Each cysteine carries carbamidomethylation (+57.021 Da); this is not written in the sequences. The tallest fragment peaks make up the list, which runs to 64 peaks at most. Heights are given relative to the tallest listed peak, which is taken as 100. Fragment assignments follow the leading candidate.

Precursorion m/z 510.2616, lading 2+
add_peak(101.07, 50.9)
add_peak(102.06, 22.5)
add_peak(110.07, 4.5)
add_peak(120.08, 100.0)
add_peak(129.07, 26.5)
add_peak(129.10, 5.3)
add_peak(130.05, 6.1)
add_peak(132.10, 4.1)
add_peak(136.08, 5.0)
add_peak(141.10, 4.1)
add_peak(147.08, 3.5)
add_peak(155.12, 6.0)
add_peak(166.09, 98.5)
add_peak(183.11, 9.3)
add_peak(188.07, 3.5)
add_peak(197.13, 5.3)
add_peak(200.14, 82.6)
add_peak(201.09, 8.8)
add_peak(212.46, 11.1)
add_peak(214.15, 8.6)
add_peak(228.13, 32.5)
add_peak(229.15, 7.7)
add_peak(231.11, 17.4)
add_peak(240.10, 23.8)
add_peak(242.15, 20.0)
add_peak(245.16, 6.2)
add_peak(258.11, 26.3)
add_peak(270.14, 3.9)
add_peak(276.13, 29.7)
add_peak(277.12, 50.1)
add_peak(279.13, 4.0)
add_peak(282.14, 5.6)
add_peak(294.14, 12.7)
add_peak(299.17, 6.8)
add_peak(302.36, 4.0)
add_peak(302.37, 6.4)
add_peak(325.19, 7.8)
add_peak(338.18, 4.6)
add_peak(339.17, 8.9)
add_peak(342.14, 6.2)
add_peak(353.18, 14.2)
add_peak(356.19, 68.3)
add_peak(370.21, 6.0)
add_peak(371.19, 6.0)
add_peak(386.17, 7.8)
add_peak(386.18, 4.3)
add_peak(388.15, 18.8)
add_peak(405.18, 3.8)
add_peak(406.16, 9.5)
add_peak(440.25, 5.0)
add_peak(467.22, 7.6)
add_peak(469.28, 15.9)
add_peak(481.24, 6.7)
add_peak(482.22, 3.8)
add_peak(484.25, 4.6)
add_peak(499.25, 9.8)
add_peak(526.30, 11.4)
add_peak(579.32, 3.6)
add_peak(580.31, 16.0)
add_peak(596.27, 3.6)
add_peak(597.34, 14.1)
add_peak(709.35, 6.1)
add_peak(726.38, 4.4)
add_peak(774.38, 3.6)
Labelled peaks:
101.07: imm(Q)
102.06: imm(E)
120.08: imm(F)
129.07: int GA
166.09: y1
200.14: a2
201.09: int AE
214.15: int IQ-CO
228.13: b2
240.10: int EQ-H2O
242.15: int IQ
258.11: int EQ
276.13: y2-H2O
277.12: y2-NH3
294.14: y2
299.17: int QIG
338.18: b3-H2O
339.17: b3-NH3
356.19: b3
370.21: int QIGA
371.19: int IGAE
386.17: int GAEQ
405.18: y3-H2O
406.16: y3-NH3
469.28: b4
526.30: b5
579.32: b6-H2O
580.31: b6-NH3
597.34: b6
709.35: b7-NH3
726.38: b7
774.38: y7-H2O
Leading candidate: NIQIGAEQF (prob. 99%)
Chemical formula: C45H70N12O15
Precursor error: +0.3 ppm
Share of listed intensity explained: 79%
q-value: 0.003

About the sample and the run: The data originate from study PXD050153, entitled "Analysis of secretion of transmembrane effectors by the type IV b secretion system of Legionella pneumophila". The sample derives from Legionella pneumophila. Peptides were produced with trypsin as the protease. The measurements used Q Exactive as the mass spectrometer and HCD for fragmentation.